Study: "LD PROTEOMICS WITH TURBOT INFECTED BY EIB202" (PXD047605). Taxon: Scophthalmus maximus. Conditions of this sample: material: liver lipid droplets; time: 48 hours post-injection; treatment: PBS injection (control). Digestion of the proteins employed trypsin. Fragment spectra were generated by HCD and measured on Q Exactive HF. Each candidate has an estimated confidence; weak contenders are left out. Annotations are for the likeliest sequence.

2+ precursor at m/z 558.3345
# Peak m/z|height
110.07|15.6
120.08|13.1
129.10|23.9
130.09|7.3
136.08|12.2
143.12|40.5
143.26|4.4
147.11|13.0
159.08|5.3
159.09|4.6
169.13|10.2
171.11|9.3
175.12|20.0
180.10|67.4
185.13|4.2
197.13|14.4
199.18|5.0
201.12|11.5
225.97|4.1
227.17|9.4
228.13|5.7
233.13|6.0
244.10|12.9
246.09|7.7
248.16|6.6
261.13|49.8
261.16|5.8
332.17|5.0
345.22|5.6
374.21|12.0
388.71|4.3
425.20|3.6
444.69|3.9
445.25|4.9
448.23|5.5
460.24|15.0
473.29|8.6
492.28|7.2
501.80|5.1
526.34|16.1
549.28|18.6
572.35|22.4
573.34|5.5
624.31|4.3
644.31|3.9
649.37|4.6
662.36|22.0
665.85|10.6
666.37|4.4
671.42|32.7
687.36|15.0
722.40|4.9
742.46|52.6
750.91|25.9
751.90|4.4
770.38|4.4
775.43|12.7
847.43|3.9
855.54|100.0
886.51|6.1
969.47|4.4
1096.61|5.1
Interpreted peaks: y1 175.12, b2-CH4SO 197.13, a2 233.13, b2 261.13, y3 345.22, b3 374.21, b4 445.25, y4 473.29, y9 2+ 501.80, precursor-CH4SO 2+ 526.34, y5 572.35, y6 671.42, y7 742.46, y8 855.54
ID: LM[+15.9949]LAVVQGIR
How sure: 99%
Modifications: oxidation on M2
Formula: C49H90N14O13S
Monoisotopic mass: 1114.6533 Da
Error: +1.1 ppm
Bond coverage: 8 of 9
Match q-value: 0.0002
Observed mass: 1114.654 Da